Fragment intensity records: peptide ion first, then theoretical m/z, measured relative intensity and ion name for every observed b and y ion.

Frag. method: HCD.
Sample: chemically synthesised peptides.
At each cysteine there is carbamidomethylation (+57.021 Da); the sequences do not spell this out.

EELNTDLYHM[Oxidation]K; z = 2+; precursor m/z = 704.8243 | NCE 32
147.113/0.080 y1,
259.092/1.000 b2,
294.148/0.420 y2,
372.177/0.100 b3,
431.207/0.550 y3,
462.218/0.060 y7++,
486.219/0.040 b4,
519.240/0.150 y8++,
575.782/0.180 y9++,
594.270/0.290 y4,
640.303/0.080 y10++,
702.294/0.020 b6,
707.354/0.270 y5,
815.378/0.020 b7,
822.381/0.320 y6,
923.429/0.390 y7,
978.441/0.020 b8,
1037.472/0.430 y8,
1115.500/0.040 b9,
1150.556/0.200 y9

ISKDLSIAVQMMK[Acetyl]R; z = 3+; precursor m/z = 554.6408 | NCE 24
175.119/0.080 y1,
201.123/0.080 b2,
238.636/0.020 y3++,
304.156/0.060 y4++,
345.224/0.100 y2,
368.186/0.150 y5++,
379.226/0.060 b7++,
414.745/0.270 b8++,
417.720/0.190 y6++,
453.238/0.070 y7++,
464.279/0.150 b9++,
476.265/0.420 y3,
528.308/0.120 b10++,
557.329/0.050 b5,
593.829/0.020 b11++,
607.305/0.860 y4,
644.361/0.140 b6,
735.364/1.000 y5,
757.445/0.210 b7,
774.915/0.090 y13++,
828.483/0.640 b8,
834.432/0.240 y6,
905.470/0.100 y7,
927.551/0.180 b9,
1055.609/0.070 b10

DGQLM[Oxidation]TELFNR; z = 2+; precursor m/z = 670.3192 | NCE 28
173.056/0.150 b2,
175.119/0.100 y1,
289.162/0.250 y2,
301.114/0.840 b3,
414.198/0.240 b4,
436.230/0.430 y3,
463.724/0.040 y7++,
520.266/0.180 y8++,
549.314/0.420 y4,
561.234/0.140 b5,
584.295/0.060 y9++,
612.806/0.020 y10++,
662.281/0.060 b6,
678.357/0.340 y5,
779.405/0.990 y6,
791.324/0.050 b7,
904.408/0.050 b8,
926.440/1.000 y7,
1039.524/0.630 y8,
1051.476/0.020 b9

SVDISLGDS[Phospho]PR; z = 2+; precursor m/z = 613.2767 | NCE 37
175.119/0.250 y1,
187.108/0.570 b2,
272.172/1.000 y2,
302.135/0.940 b3,
439.170/0.090 y3,
611.219/0.250 y5,
724.303/0.110 y6,
811.335/0.410 y7,
924.419/0.130 y8,
1039.446/0.150 y9